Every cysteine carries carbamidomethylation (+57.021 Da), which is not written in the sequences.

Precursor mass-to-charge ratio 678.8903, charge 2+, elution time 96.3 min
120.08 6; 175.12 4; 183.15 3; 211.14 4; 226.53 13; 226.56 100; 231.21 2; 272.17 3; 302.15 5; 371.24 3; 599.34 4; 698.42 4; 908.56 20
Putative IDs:
1) IGMFPIVLDVPR, 99%
Chemical formula: C64H105N15O15S
Error: +1.9 ppm
Share of listed intensity explained: 26%
Backbone bonds with an ion: 6 of 11
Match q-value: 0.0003
Observed mass: 1355.766 Da
Fragment annotation: 120.08 is imm(F); 175.12 is y1; 272.17 is y2; 302.15 is b3; 371.24 is y3; 698.42 is y6; 908.56 is y8

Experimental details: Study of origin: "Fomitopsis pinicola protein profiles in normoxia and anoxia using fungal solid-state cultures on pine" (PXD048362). Sampled organism(s): Fomitopsis pinicola. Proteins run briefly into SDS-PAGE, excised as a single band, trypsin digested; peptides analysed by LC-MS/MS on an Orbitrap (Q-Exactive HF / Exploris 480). Protease for the digest: trypsin. These spectra were measured on Orbitrap Exploris 480.